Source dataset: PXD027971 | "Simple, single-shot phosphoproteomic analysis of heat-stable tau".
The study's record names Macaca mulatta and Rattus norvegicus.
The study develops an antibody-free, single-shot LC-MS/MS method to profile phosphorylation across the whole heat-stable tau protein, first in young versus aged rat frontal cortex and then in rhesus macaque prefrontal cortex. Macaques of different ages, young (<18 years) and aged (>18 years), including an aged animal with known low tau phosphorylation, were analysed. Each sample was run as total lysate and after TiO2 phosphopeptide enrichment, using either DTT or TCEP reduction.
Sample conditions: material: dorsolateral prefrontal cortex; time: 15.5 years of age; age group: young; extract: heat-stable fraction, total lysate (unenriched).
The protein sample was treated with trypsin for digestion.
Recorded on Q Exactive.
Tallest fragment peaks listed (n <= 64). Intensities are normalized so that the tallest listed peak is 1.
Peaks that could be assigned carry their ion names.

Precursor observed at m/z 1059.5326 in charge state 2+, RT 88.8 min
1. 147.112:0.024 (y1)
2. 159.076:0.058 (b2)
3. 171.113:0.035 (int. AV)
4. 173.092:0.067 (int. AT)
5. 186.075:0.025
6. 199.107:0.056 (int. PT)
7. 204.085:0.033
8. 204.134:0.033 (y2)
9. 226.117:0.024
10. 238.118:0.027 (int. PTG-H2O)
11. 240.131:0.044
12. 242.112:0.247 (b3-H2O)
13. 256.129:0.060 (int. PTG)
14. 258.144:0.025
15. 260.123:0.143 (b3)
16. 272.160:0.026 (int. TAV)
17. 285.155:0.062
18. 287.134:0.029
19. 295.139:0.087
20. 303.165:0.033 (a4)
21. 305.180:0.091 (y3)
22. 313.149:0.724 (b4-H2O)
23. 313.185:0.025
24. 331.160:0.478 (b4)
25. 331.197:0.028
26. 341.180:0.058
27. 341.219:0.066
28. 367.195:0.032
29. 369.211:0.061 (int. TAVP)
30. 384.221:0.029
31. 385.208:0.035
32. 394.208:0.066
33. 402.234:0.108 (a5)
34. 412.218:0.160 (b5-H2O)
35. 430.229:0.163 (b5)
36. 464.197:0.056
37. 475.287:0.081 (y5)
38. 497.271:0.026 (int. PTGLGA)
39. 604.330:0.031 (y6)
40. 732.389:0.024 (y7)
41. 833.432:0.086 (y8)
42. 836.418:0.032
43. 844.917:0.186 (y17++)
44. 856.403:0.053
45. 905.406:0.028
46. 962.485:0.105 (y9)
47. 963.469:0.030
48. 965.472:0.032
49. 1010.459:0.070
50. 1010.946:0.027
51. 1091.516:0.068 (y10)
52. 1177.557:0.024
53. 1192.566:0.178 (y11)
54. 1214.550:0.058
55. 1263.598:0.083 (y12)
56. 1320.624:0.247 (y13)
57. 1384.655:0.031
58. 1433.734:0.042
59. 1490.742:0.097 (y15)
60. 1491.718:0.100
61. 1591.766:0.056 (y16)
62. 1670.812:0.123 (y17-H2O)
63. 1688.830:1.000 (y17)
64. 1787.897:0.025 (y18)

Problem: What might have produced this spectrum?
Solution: SATAVPTGLGATEQ(deam)TQEGLTGK
Conf.: 99%

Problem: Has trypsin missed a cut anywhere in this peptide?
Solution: None were missed.

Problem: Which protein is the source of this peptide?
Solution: Zinc finger piccolo-type domain-containing protein (EGK_11633, G7MIM0, Macaca mulatta), residues 319 to 340; the same sequence is also encoded elsewhere (other genes: 1).